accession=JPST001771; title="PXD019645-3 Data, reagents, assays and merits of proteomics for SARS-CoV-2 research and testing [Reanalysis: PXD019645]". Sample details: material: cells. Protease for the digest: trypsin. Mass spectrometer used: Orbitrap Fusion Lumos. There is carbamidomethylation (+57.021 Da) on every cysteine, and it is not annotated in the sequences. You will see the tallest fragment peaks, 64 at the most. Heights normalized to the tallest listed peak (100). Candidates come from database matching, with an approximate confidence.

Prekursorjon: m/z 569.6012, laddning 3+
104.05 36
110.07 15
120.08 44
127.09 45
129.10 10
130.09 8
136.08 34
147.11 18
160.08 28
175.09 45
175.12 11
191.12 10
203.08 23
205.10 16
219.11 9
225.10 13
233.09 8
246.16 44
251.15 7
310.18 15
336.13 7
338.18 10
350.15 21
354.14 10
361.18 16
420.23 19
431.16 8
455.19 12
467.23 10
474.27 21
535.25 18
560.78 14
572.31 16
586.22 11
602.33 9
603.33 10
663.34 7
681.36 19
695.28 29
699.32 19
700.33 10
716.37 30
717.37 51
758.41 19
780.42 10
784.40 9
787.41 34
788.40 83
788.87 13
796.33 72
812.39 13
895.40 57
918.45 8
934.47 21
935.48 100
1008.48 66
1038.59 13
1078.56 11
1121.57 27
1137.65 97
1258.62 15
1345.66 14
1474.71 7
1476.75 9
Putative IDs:
#1 MTESHLLVTCDCLK [high]
Molecular formula: C70H119N19O24S3 | Mass error: -1.2 ppm | Bonds covered: 11 of 13 | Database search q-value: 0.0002
Interpreted peaks: [(104.05, "imm. M"), (110.07, "imm. H"), (129.10, "y(1)-H2O"), (130.09, "y(1)-NH3"), (147.11, "y(1)"), (205.10, "a(2)"), (233.09, "b(2)"), (336.13, "int ESH-H2O"), (338.18, "int SHL"), (354.14, "int ESH"), (420.23, "y(3)"), (431.16, "b(4)-H2O"), (455.19, "int TESH"), (467.23, "int ESHL"), (535.25, "y(4)"), (586.22, "b(5)"), (695.28, "y(5)"), (699.32, "b(6)"), (784.40, "a(7)"), (796.33, "y(6)"), (812.39, "b(7)"), (895.40, "y(7)"), (1008.48, "y(8)"), (1121.57, "y(9)"), (1258.62, "y(10)"), (1345.66, "y(11)"), (1474.71, "y(12)")]